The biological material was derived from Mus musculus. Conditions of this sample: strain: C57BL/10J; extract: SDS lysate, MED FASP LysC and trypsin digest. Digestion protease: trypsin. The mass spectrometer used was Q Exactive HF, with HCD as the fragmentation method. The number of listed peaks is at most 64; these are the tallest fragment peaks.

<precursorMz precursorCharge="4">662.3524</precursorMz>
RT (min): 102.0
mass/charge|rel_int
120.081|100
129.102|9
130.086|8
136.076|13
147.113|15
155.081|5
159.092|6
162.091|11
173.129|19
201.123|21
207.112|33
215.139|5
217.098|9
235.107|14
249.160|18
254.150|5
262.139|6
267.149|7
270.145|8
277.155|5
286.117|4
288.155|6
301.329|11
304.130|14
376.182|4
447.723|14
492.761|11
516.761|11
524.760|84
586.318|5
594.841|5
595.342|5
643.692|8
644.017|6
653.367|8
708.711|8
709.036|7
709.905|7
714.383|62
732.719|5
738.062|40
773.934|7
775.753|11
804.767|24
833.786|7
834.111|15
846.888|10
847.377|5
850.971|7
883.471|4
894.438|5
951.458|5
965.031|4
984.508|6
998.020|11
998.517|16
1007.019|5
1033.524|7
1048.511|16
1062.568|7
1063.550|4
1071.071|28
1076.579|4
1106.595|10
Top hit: FSSLAPDLDRLNELGYRLPLNDK, almost certain
Formula: C118H188N32O37; Error: -0.3 ppm; Cleavages seen: 12 of 22; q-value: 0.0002; Protein: Nesprin-1 (Syne1, Q6ZWR6); Residues: 7406-7428; Organism: Mus musculus; Observed mass: 2645.380 Da
Annotation: 147.113: y1 | 262.139: y2 | 376.182: y3 | 586.318: y5 | 594.841: y10++ | 850.971: y14++ | 965.031: y16++ | 643.692: y16+++ | 1071.071: y18++ | 714.383: y18+++ | 1106.595: y19++ | 738.062: y19+++ | 775.753: y20+++ | 804.767: y21+++ | 833.786: y22+++ | 235.107: b2 | 129.102: y1-H2O | 130.086: y1-NH3 | 1062.568: y18-NH3++ | 217.098: b2-H2O | 304.130: b3-H2O | 207.112: a2 | 173.129: int(SL-CO) | 201.123: int(SL) | 270.145: int(SSL-H2O) | 288.155: int(SSL) | 120.081: imm(F) | 136.076: imm(Y) | 595.342: y10++ isotope